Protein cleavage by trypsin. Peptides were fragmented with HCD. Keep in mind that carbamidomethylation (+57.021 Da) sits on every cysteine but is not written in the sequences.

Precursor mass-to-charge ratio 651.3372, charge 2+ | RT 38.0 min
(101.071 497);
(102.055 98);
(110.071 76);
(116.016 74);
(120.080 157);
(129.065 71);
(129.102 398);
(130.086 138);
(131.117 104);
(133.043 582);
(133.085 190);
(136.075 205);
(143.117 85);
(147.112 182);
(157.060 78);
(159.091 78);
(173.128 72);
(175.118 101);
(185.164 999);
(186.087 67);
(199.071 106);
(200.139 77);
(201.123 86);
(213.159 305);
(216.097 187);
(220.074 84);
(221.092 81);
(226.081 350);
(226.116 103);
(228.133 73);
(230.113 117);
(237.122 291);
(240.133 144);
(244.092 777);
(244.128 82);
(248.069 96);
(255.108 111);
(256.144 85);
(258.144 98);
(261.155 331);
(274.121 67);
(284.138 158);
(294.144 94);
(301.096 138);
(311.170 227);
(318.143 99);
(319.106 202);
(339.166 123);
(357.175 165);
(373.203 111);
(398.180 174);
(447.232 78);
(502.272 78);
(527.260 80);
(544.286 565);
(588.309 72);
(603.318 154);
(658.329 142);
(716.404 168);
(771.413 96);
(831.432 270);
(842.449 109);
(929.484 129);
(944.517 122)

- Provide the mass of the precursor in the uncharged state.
  Computed: 1300.660 Da. Method: (m/z − 1.00728) × 2.

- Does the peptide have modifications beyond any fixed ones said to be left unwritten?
  Negative.

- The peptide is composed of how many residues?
  11 residues.

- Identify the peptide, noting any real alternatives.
  VLCSALNPWNK, confident

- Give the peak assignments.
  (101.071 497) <unknown>;
(102.055 98) <unknown>;
(110.071 76) <unknown>;
(116.016 74) <unknown>;
(120.080 157) <unknown>;
(129.065 71) <unknown>;
(129.102 398) <y1-H2O>;
(130.086 138) <y1-NH3>;
(131.117 104) <unknown>;
(133.043 582) <imm. C(cam)>;
(133.085 190) <unknown>;
(136.075 205) <unknown>;
(143.117 85) <unknown>;
(147.112 182) <y1>;
(157.060 78) <unknown>;
(159.091 78) <imm. W>;
(173.128 72) <unknown>;
(175.118 101) <unknown>;
(185.164 999) <a2>;
(186.087 67) <unknown>;
(199.071 106) <unknown>;
(200.139 77) <unknown>;
(201.123 86) <unknown>;
(213.159 305) <b2>;
(216.097 187) <unknown>;
(220.074 84) <unknown>;
(221.092 81) <unknown>;
(226.081 350) <unknown>;
(226.116 103) <unknown>;
(228.133 73) <unknown>;
(230.113 117) <unknown>;
(237.122 291) <unknown>;
(240.133 144) <unknown>;
(244.092 777) <unknown>;
(244.128 82) <y2-NH3>;
(248.069 96) <unknown>;
(255.108 111) <unknown>;
(256.144 85) <unknown>;
(258.144 98) <unknown>;
(261.155 331) <y2>;
(274.121 67) <unknown>;
(284.138 158) <unknown>;
(294.144 94) <unknown>;
(301.096 138) <int. CSA-H2O>;
(311.170 227) <unknown>;
(318.143 99) <unknown>;
(319.106 202) <int. CSA>;
(339.166 123) <unknown>;
(357.175 165) <unknown>;
(373.203 111) <unknown>;
(398.180 174) <int. NPW>;
(447.232 78) <y3>;
(502.272 78) <unknown>;
(527.260 80) <y4-NH3>;
(544.286 565) <y4>;
(588.309 72) <unknown>;
(603.318 154) <unknown>;
(658.329 142) <y5>;
(716.404 168) <unknown>;
(771.413 96) <y6>;
(831.432 270) <unknown>;
(842.449 109) <y7>;
(929.484 129) <y8>;
(944.517 122) <unknown>

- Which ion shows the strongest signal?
  The m/z 185.164 peak is a2, meaning the first 2 residues (VL), charge 1+, minus CO.

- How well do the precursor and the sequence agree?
  Taking 651.3372 as the calculated m/z, the error equals 0.0 ppm.

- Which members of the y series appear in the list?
  y1, y2, y3, y4, y5, y6, y7 and y8.